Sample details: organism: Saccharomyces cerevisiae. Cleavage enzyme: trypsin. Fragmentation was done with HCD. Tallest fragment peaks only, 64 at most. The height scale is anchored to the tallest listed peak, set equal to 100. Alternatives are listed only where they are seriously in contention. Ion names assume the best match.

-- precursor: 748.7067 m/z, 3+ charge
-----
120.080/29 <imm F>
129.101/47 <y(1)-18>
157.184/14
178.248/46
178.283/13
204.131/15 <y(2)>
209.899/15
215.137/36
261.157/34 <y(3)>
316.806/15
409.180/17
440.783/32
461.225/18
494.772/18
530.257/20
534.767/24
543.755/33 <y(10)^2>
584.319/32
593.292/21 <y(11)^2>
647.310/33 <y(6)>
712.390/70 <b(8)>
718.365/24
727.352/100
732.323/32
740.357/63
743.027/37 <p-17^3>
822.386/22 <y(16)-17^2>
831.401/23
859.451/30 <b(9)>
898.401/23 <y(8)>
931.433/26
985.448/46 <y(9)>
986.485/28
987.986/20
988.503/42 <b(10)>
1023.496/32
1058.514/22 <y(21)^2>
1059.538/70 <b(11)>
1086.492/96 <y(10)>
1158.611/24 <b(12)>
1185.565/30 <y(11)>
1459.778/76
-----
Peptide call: KAALEAGAFEAVTSNHWAEGGK - firm
Precursor error: +0.5 ppm
Share of listed intensity explained: 50%
Bonds covered: 11 of 21
Residues whose order the peaks leave open: A2-A8, N15-H16, W17-E19, G21-K22